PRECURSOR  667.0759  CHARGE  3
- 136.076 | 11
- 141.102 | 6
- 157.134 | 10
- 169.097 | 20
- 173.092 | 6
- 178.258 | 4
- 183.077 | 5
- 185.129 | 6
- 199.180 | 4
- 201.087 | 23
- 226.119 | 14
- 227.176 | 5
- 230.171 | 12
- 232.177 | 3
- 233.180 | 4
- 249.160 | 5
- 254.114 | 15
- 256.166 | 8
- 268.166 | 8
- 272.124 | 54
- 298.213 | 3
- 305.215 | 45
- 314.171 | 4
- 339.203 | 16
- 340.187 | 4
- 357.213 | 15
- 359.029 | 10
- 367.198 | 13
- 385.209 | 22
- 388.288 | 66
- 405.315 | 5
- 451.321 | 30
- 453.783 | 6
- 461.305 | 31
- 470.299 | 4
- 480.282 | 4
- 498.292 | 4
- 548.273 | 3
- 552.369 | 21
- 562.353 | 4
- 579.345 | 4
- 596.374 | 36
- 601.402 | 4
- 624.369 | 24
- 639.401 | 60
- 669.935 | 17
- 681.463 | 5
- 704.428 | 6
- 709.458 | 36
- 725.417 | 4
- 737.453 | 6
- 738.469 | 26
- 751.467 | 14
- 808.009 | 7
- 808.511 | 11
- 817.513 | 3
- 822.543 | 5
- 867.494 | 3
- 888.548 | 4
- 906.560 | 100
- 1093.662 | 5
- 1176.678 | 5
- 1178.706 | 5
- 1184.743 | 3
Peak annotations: 906.560 y(6), 639.401 y(3), 272.124 b(3), 305.215 whole tag, 709.458 int. LYK[TMTpro], 596.374 int. YK[TMTpro], 451.321 y(1), 738.469 y(4), 201.087 b(2), 385.209 b(4), 552.369 y(2), 169.097 int. PA, 669.935 y(7)^2, 254.114 b(3)-H2O, 357.213 a(4), 751.467 y(8)^2, 367.198 b(4)-H2O, 808.511 y(9)^2+i, 136.076 imm Y, 157.134 int. AI-CO, 268.166 int. PAV, 256.166 int. AAI, 808.009 y(9)^2, 173.092 a(2), 141.102 int. PA-CO, 453.783 y(6)^2, 185.129 int. AI, 822.543 int. ILYK[TMTpro], 183.077 b(2)-H2O, 1093.662 b(7), 227.176 int. IL, 888.548 y(6)-H2O, 480.282 b(5)-H2O, 601.402 int. K[TMTpro]PA, 199.180 int. IL-CO, 498.292 b(5), 470.299 a(5), 298.213 int. AIL
Proposed peptides: {"EAAILYK[TMTpro]PAVSTK[TMTpro]": "99%"}
Chemical formula: C80[13C]14H157N17[15N]4O25
Error: +2.4 ppm
Share of listed intensity explained: 73%
Bond coverage: 10 of 12
Precursor neutral mass: 1998.206 Da
Order taken from the database: E1-A2, P8-A9

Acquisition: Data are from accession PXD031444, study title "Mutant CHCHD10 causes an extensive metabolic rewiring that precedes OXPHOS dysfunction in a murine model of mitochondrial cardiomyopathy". Origin (species): Mus musculus. Experimental condition: material: heart. The enzyme used for digestion was trypsin. The spectra come from Orbitrap Fusion Lumos, and fragmentation was by HCD.